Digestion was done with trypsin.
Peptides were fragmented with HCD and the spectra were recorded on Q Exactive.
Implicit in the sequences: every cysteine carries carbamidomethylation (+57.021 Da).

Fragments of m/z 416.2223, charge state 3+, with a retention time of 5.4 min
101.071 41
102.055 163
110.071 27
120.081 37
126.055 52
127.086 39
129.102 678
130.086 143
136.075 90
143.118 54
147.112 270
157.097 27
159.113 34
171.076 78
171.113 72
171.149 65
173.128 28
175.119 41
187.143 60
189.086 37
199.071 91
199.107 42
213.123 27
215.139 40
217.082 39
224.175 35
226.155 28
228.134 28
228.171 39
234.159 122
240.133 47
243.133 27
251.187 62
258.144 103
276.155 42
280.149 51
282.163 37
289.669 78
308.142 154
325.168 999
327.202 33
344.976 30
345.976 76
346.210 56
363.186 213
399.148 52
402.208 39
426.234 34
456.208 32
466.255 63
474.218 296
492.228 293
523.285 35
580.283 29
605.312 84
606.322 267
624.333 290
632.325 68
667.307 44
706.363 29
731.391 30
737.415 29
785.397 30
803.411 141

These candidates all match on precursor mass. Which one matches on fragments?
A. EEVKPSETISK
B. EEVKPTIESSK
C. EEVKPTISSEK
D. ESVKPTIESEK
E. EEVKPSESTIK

D
Match counts for b and y ions: 1 for A, 1 for B, 3 for C, 10 for D and 1 for E.

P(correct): 0.99
Assigned peaks:
* 147.112 = y1 +K
* 276.155 = y2 +E
* 363.186 = y3 +S
* 492.228 = y4 +E
* 605.312 = y5 +I
* 706.363 = y6 +T
* 803.411 = y7 +P
* 402.208 = y7^2+
* 466.255 = y8^2+ +K
* 217.082 = b2 +ES
* 129.102 = y1-H2O
* 130.086 = y1-NH3
* 258.144 = y2-H2O
* 474.218 = y4-H2O
* 785.397 = y7-H2O
* 199.071 = b2-H2O
* 426.234 = b4-H2O
* 523.285 = b5-H2O
* 624.333 = b6-H2O
* 737.415 = b7-H2O
* 102.055 = a1
* 189.086 = a2
* 327.202 = KPT internal